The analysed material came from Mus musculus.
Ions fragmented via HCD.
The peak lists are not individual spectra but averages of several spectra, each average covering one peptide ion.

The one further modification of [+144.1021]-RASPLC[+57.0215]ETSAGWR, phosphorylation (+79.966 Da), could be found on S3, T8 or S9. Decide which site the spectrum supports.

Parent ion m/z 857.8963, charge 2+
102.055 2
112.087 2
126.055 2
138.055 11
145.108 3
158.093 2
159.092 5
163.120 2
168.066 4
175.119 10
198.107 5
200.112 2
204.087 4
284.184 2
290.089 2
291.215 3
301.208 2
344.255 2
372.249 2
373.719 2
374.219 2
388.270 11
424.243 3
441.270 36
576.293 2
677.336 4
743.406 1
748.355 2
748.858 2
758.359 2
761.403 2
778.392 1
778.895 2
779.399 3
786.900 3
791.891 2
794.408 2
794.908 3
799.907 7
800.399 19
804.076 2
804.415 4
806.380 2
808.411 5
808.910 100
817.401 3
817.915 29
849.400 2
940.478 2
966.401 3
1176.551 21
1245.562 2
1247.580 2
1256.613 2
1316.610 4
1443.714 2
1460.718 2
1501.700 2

The site of modification is S3; the peptide is [+144.1021]-RAS[+79.9663]PLC[+57.0215]ETSAGWR. Checked against y6 at 677.336, y8 at 966.401 and y10 at 1176.551: S3 fits, no fit for T8. Ion evidence (y6 at 677.336, y8 at 966.401 and y10 at 1176.551) fits S3, not S9.

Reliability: confident
Fragment annotation:
precursor-H3PO4 2+: 808.91
b3-H3PO4: 441.27
y10: 1176.55
y1: 175.12
imm. W: 159.09
y6: 677.34
y12-H3PO4: 1316.61
intact tag: 145.11
y8: 966.40
b1: 301.21
y7: 806.38
y11-H3PO4: 1245.56
imm. R-NH3: 112.09
a2: 344.26
b11-H3PO4: 1256.61
y1-NH3: 158.09
b2: 372.25
b7-H3PO4: 940.48
imm. E: 102.06
y5: 576.29